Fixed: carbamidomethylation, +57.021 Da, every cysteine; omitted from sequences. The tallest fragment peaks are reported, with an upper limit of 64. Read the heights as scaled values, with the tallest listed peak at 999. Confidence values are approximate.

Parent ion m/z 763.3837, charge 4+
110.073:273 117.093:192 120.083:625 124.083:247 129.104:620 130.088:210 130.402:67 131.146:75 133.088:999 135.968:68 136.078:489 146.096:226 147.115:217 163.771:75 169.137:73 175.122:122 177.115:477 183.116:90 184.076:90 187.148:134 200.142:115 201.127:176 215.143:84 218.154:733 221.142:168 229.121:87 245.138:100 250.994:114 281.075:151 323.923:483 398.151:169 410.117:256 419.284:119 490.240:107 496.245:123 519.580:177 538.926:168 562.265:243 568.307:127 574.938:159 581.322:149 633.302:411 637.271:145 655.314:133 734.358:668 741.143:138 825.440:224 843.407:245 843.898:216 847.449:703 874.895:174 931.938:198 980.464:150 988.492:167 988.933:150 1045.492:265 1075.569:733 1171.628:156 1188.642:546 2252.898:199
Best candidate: CHENSPRKEVYFMAIIDILTHYDAK [fairly confident]
Mods: only the fixed ones
Formula: C136H208N36O40S2
Calculated monoisotopic mass: 3049.4790 Da
Mass error: +8.7 ppm
Share of listed intensity explained: 48%
Cleavages seen: 8 of 24
From protein: Phosphatidylinositol 5-phosphate 4-kinase type-2 alpha (PIP4K2A, P48426)
Location: 343-367
Protein's organism: Homo sapiens
Residues the ladder does not order: C1-I15, D17-I18, Y22-D23
Peak identities: immonium H at 110.073, immonium F at 120.083, y1-H2O+ at 129.104, y1-NH3+ at 130.088, immonium Y at 136.078, y1+ at 147.115, y2-H2O+ at 200.142, y2-NH3+ at 201.127, y2+ at 218.154, y4+ at 496.245, y5+ at 633.302, y6+ at 734.358, y7+ at 847.449, b15++ at 931.938, b16++ at 988.492, y9+ at 1075.569, y10-NH3+ at 1171.628, y10+ at 1188.642

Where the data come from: Taxonomy: Homo sapiens. Digested with trypsin. Fragmentation = HCD.